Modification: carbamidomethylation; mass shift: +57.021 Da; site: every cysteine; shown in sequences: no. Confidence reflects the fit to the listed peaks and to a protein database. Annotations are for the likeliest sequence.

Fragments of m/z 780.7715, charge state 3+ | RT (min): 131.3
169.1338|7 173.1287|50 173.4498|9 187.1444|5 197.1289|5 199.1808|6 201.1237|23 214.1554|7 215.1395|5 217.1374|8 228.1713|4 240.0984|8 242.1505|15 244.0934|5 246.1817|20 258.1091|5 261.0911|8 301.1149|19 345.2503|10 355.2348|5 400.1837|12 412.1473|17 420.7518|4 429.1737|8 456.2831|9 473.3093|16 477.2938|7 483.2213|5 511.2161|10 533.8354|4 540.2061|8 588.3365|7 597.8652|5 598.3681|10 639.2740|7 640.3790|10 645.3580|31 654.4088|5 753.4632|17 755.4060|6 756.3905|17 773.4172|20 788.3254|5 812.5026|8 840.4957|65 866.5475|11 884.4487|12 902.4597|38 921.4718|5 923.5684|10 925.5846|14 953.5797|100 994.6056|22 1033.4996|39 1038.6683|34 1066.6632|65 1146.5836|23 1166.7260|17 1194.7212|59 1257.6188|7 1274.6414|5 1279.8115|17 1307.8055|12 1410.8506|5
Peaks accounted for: b(9) (953.58) | b(10) (1066.66) | b(8) (840.50) | b(11) (1194.72) | y(3)^2 (173.13) | y(9) (1033.50) | y(8) (902.46) | a(10) (1038.67) | y(6) (645.36) | b(2) (201.12) | y(10) (1146.58) | y(7) (773.42) | y(2) (246.18) | int(QGD) (301.11) | a(12) (1279.81) | a(11) (1166.73) | y(7)-NH3 (756.39) | y(4) (473.31) | int(IQ) (242.15) | a(9) (925.58) | b(12) (1307.81) | y(8)-H2O (884.45) | int(GDQV) (400.18) | y(3) (345.25) | b(6) (598.37) | y(4)-NH3 (456.28) | int(QGDQ) (429.17) | a(8) (812.50) | int(ME) (261.09) | int(EQ-H2O) (240.10) | int(IQ-CO) (214.16) | y(11)-NH3 (1257.62) | y(5) (588.34) | b(9)^2 (477.29) | y(7)-H2O (755.41) | y(11) (1274.64) | int(DQ) (244.09) | int(EQ) (258.11) | b(11)^2 (597.87) | b(12)^2 (654.41) | int(LIQ) (355.23) | b(10)^2 (533.84) | y(2)-H2O (228.17) | b(8)^2 (420.75)
Proposed sequence: SLAGLRLELIQLMEQGDQVVK, probability 95%
Mods: none
Calculated monoisotopic mass: 2339.2883 Da
Mass error: +1.9 ppm
Intensity explained: 83%
Order not shown by the fragments: S1-L2, A3-R6, L7-E8, V20-K21

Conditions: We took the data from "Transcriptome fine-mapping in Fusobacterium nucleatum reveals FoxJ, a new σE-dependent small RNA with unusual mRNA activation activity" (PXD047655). Biological source: Fusobacterium nucleatum subsp. nucleatum ATCC 23726. For digestion, trypsin was used. Instrument used: Orbitrap Fusion. Fragmentation used: HCD.